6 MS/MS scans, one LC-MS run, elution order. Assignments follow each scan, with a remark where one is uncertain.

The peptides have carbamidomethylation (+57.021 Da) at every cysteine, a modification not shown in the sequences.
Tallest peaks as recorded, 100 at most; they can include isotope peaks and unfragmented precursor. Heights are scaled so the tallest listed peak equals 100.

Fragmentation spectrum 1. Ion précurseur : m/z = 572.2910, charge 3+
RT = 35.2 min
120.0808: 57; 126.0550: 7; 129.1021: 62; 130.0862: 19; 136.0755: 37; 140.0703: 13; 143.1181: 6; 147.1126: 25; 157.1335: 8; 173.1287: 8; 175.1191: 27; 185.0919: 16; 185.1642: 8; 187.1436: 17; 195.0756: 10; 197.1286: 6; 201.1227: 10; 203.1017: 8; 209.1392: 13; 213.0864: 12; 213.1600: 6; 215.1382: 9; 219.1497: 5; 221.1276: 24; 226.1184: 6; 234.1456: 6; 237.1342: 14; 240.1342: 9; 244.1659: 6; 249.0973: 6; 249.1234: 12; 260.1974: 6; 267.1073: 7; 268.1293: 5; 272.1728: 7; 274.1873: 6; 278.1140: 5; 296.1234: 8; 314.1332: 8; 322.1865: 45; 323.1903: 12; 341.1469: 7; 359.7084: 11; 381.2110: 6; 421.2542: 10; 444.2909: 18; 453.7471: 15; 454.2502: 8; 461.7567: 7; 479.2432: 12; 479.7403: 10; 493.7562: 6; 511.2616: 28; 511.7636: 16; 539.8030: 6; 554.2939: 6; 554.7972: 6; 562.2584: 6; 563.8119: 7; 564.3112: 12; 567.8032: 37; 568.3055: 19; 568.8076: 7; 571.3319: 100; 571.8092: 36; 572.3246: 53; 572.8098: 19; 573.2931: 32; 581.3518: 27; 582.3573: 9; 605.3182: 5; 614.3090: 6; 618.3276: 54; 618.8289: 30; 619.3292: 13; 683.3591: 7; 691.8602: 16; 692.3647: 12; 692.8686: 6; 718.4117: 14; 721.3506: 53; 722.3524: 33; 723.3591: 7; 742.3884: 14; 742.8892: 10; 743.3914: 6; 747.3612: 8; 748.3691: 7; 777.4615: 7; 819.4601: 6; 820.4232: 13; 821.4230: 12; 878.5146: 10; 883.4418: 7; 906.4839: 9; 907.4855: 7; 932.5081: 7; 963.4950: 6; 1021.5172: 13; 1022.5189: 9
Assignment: ETTFTLDSTHHAVVR selected as M+1, very strong
Source protein: 28S ribosomal protein S27, mitochondrial (A0A7M7G3I3); Protein's organism: Nasonia vitripennis
Labelled peaks: 120.08 -> imm(F); 175.12 -> y1; 203.10 -> a2; 213.09 -> b2-H2O; 274.19 -> y2; 314.13 -> b3-H2O; 359.71 -> y6²⁺; 444.29 -> y4; 453.75 -> y8²⁺; 454.25 -> y8²⁺+i; 511.26 -> y9²⁺; 511.76 -> y9²⁺+i; 567.80 -> y10²⁺; 568.31 -> y10²⁺+i; 568.81 -> y10²⁺+2i; 581.35 -> y5; 582.36 -> y5+i; 618.33 -> y11²⁺; 618.83 -> y11²⁺+i; 619.33 -> y11²⁺+2i; 691.86 -> y12²⁺; 692.36 -> y12²⁺+i; 692.87 -> y12²⁺+2i; 718.41 -> y6; 742.39 -> y13²⁺; 742.89 -> y13²⁺+i; 743.39 -> y13²⁺+2i; 819.46 -> y7; 906.48 -> y8; 907.49 -> y8+i; 1021.52 -> y9; 1022.52 -> y9+i

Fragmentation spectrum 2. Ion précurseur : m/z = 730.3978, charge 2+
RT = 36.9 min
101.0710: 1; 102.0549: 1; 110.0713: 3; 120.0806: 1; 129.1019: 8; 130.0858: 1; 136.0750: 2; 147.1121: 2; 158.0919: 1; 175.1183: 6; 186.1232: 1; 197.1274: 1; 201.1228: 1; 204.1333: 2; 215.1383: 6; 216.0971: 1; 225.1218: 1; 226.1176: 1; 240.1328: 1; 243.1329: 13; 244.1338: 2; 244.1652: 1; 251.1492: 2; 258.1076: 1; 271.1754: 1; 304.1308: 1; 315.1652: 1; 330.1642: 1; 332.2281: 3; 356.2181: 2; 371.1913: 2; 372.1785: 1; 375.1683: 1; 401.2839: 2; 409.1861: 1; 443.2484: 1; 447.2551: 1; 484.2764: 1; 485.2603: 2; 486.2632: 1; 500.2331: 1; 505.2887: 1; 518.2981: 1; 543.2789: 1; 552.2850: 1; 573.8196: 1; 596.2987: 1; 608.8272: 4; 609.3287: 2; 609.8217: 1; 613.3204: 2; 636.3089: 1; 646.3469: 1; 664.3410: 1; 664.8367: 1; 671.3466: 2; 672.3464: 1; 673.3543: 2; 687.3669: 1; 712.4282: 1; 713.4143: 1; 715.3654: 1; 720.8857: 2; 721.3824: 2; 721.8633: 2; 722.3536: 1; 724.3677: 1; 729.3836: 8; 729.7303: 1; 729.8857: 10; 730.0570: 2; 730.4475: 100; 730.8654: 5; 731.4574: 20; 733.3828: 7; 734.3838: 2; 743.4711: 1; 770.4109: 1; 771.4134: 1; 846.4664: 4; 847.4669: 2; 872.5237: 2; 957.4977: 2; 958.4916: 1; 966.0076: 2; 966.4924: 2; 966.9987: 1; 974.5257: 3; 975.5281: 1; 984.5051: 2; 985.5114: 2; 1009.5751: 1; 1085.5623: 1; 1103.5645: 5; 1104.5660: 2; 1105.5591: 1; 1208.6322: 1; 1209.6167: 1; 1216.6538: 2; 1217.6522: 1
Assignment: LEIEQISQADKGK selected as M+1, very strong
Labelled peaks: 101.07 -> imm(Q); 102.05 -> imm(E); 129.10 -> y1-H2O; 130.09 -> y1-NH3; 147.11 -> y1; 186.12 -> y2-H2O; 201.12 -> int IS; 204.13 -> y2; 215.14 -> a2; 216.10 -> int SQ; 225.12 -> b2-H2O; 243.13 -> b2; 244.13 -> b2+i; 258.11 -> int EQ; 315.17 -> y6-NH3²⁺; 332.23 -> y3; 356.22 -> b3; 371.19 -> int IEQ; 372.18 -> int EIE; 447.26 -> y4; 484.28 -> int IEQI; 485.26 -> b4; 486.26 -> b4+i; 500.23 -> int EIEQ; 518.30 -> y5; 543.28 -> y10-H2O²⁺; 552.29 -> y10²⁺; 596.30 -> b5-NH3; 608.83 -> y11²⁺; 609.33 -> y11²⁺+i; 613.32 -> b5; 646.35 -> y6; 664.34 -> y12-H2O²⁺; 664.84 -> y12-H2O²⁺+i; 673.35 -> y12²⁺; 715.37 -> y7-H2O; 720.89 -> p-H2O²⁺; 721.38 -> p-NH3²⁺; 733.38 -> y7; 734.38 -> y7+i; 846.47 -> y8; 847.47 -> y8+i; 957.50 -> y9-NH3; 974.53 -> y9; 975.53 -> y9+i; 1085.56 -> y10-H2O; 1103.56 -> y10; 1104.57 -> y10+i; 1216.65 -> y11; 1217.65 -> y11+i

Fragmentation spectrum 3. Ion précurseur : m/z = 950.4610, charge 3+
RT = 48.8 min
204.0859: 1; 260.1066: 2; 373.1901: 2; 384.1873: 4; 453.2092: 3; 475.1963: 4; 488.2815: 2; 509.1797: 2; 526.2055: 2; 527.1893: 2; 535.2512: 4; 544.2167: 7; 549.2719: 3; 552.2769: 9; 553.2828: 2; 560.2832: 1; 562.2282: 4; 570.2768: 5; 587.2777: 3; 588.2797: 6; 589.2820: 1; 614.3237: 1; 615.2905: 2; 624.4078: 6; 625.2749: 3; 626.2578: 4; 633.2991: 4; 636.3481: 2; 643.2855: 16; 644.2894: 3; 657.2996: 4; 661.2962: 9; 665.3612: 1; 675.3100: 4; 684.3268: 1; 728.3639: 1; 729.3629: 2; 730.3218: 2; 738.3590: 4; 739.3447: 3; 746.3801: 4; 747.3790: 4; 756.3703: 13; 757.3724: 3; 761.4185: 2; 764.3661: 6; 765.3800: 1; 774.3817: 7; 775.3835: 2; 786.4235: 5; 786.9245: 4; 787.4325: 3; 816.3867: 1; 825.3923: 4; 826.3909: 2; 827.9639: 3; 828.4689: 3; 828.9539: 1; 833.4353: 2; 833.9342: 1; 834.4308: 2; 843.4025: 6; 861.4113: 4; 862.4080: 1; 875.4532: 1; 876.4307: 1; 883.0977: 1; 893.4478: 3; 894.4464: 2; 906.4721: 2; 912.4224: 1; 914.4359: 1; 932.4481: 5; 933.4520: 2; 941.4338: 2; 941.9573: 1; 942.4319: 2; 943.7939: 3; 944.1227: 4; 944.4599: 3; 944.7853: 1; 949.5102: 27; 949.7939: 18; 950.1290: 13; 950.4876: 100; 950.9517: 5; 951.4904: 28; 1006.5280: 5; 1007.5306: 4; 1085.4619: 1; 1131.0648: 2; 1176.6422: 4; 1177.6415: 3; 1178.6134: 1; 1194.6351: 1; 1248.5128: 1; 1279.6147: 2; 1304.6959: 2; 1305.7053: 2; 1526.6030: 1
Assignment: AETREPPCKEN(+0.98)TEQGILEQGFGTVR selected as M+2, moderate; else AETREPPCKENTEQGILEQGFGTVR selected as M+3, very weak
A deamidated peptide is hard to tell from a heavier isotope of the unmodified one.
Labelled peaks (best match): 535.25 -> b9²⁺; 587.28 -> b5; 588.28 -> b5+i; 589.28 -> b5+2i; 636.35 -> y6; 657.30 -> b11²⁺; 684.33 -> b6; 746.38 -> y7-H2O; 747.38 -> y7-NH3; 764.37 -> b7-NH3; 875.45 -> y8-H2O; 876.43 -> y8-NH3; 883.10 -> y23³⁺; 893.45 -> y8; 894.45 -> y8+i; 912.42 -> b16-H2O²⁺; 943.79 -> p-H2O³⁺; 944.12 -> p-H2O³⁺+i; 944.46 -> p-H2O³⁺+2i; 949.79 -> p³⁺; 950.13 -> p³⁺+i; 1006.53 -> y9; 1007.53 -> y9+i; 1176.64 -> y11; 1177.64 -> y11+i; 1304.70 -> y12; 1305.71 -> y12+i

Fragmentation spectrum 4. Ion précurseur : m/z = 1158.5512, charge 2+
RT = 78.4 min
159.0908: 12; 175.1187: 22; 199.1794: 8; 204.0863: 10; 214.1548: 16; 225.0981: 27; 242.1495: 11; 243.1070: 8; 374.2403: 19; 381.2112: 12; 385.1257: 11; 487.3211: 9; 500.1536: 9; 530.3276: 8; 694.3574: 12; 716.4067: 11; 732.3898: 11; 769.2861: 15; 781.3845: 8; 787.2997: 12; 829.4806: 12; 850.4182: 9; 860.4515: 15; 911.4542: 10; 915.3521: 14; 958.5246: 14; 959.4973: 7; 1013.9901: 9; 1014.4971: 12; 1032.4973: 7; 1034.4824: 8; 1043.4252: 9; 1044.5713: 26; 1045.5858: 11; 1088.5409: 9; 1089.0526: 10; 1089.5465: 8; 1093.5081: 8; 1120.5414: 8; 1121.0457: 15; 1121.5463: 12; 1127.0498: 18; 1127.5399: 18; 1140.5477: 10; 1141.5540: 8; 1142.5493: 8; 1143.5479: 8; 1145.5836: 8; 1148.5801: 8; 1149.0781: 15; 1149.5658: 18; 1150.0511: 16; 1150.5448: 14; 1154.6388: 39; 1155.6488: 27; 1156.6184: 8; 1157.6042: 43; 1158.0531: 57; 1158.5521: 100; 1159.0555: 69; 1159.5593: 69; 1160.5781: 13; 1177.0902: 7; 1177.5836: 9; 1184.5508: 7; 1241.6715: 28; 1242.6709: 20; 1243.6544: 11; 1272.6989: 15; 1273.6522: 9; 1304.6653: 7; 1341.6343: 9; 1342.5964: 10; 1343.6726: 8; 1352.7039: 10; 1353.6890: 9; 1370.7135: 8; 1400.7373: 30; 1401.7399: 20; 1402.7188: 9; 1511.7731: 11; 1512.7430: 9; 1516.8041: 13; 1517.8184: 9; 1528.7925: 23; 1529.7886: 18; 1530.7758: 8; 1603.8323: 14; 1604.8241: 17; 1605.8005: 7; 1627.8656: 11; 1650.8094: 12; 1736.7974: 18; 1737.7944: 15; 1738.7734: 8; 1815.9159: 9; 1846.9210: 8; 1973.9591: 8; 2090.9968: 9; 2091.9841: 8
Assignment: SHCDSTVQGALDALQSDEILR selected as M+1, very strong
Source protein: 3'(2'),5'-bisphosphate nucleotidase 1 (100121277, A0A7M7QXY6); Protein's organism: Nasonia vitripennis
Labelled peaks: 175.12 -> y1; 225.10 -> b2; 242.15 -> int GAL; 385.13 -> b3; 500.15 -> b4; 530.33 -> y4; 732.39 -> y6; 769.29 -> b7-H2O; 787.30 -> b7; 860.45 -> y7; 915.35 -> b8; 1043.43 -> b10; 1044.57 -> y9; 1158.05 -> p²⁺; 1158.55 -> p²⁺+i; 1159.06 -> p²⁺+2i; 1159.56 -> p²⁺+3i; 1272.70 -> y11; 1400.74 -> y13; 1401.74 -> y13+i; 1511.77 -> y14-NH3; 1528.79 -> y14; 1529.79 -> y14+i; 1627.87 -> y15; 1815.92 -> y17; 2091.00 -> y19; 2091.98 -> y19+i

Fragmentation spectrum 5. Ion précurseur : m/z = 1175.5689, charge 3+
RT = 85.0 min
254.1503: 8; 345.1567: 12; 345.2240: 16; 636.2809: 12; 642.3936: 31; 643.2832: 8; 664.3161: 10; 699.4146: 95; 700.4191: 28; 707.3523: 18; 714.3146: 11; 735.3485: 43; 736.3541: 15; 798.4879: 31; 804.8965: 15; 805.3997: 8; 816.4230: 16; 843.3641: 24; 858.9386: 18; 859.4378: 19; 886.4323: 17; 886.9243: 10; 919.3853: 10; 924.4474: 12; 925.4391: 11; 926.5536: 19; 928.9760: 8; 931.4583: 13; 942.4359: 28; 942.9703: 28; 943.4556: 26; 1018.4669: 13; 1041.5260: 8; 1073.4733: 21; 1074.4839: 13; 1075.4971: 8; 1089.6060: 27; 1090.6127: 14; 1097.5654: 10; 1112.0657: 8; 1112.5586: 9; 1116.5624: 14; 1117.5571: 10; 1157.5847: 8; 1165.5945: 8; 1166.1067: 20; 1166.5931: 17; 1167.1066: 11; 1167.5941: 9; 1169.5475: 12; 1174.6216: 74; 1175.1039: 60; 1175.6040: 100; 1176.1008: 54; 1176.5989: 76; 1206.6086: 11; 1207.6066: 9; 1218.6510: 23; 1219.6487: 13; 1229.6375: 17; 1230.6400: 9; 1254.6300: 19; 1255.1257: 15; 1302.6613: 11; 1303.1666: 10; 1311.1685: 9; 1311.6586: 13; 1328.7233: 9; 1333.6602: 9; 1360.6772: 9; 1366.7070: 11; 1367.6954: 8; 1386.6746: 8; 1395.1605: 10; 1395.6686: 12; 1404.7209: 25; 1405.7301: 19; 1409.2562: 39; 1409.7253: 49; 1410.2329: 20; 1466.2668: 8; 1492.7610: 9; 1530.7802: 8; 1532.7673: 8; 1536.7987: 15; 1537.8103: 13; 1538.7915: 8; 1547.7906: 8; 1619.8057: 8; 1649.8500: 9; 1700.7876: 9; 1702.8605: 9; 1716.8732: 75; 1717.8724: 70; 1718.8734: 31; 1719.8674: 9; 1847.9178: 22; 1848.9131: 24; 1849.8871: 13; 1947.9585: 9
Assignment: ACLYAGVPICGTNAEVMPSQWEYQVGPSLGIR selected as M+1, strong
Source protein: Glutamine synthetase (A0A7M7IQ76); Protein's organism: Nasonia vitripennis
Labelled peaks: 254.15 -> int GVP; 345.16 -> b3; 345.22 -> y3; 636.28 -> b6; 642.39 -> y6; 643.28 -> int PICGTN; 699.41 -> y7; 700.42 -> y7+i; 707.35 -> a7; 735.35 -> b7; 736.35 -> b7+i; 798.49 -> y8; 858.94 -> y15²⁺; 859.44 -> y15²⁺+i; 924.45 -> y16²⁺; 926.55 -> y9; 1089.61 -> y10; 1090.61 -> y10+i; 1169.55 -> p-NH3³⁺; 1218.65 -> y11; 1219.65 -> y11+i; 1386.67 -> y25-NH3²⁺; 1395.16 -> y25²⁺; 1395.67 -> y25²⁺+i; 1404.72 -> y12; 1405.73 -> y12+i; 1532.77 -> y13; 1619.81 -> y14; 1716.87 -> y15; 1717.87 -> y15+i; 1718.87 -> y15+2i; 1719.87 -> y15+3i; 1847.92 -> y16; 1848.91 -> y16+i

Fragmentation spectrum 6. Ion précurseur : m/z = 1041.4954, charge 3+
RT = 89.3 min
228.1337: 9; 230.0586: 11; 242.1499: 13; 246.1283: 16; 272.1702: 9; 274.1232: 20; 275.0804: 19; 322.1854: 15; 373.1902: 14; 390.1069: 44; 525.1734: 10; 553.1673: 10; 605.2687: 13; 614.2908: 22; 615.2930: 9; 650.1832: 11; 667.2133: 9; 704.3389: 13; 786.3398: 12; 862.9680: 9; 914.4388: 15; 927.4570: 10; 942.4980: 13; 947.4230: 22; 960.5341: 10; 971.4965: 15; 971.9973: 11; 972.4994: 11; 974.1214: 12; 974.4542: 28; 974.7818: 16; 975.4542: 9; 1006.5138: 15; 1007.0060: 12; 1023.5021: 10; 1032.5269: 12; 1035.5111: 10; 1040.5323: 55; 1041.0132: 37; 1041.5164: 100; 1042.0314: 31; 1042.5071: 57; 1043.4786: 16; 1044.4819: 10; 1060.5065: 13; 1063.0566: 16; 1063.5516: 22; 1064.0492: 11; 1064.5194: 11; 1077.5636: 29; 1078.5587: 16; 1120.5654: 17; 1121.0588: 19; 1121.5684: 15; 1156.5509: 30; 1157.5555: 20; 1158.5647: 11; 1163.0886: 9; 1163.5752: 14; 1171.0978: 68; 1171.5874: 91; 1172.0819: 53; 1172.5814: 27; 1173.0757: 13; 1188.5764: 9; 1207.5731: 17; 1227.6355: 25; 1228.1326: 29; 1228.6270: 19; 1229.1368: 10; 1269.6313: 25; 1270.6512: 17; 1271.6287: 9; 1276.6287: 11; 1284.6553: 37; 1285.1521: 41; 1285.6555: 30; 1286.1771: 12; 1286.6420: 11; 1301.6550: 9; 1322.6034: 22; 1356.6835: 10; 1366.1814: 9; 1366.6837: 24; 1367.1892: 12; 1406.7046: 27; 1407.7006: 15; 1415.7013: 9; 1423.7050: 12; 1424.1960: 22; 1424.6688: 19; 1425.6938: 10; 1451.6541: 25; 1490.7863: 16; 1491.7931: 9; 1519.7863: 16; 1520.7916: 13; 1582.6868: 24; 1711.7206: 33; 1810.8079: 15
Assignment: CNDYNITDLEYTVLHLIEKGDYEFR selected as M+2, very strong
Labelled peaks: 228.13 -> int NI; 275.08 -> b2; 322.19 -> y2; 390.11 -> b3; 525.17 -> a4; 553.17 -> b4; 614.29 -> y4; 615.29 -> y4+i; 650.18 -> b5-NH3; 667.21 -> b5; 786.34 -> y6; 914.44 -> y7; 974.45 -> b16-NH3²⁺; 1006.51 -> y16²⁺; 1043.48 -> y8; 1044.48 -> y8+i; 1063.06 -> y17²⁺; 1063.55 -> y17²⁺+i; 1064.05 -> y17²⁺+2i; 1120.57 -> y18²⁺; 1121.06 -> y18²⁺+i; 1121.57 -> y18²⁺+2i; 1156.55 -> y9; 1157.56 -> y9+i; 1158.56 -> y9+2i; 1171.10 -> y19²⁺; 1227.64 -> y20²⁺; 1228.13 -> y20²⁺+i; 1228.63 -> y20²⁺+2i; 1229.14 -> y20²⁺+3i; 1269.63 -> y10; 1284.66 -> y21²⁺; 1285.15 -> y21²⁺+i; 1285.66 -> y21²⁺+2i; 1366.18 -> y22²⁺; 1366.68 -> y22²⁺+i; 1367.19 -> y22²⁺+2i; 1406.70 -> y11; 1407.70 -> y11+i; 1423.71 -> y23²⁺; 1424.20 -> y23²⁺+i; 1519.79 -> y12; 1520.79 -> y12+i

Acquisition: Biological source: Nasonia vitripennis. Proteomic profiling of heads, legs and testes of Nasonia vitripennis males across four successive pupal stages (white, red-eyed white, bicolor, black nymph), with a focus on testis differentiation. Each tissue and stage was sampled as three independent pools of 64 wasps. The protein sample was treated with trypsin for digestion. The measurements were made on Q Exactive HF.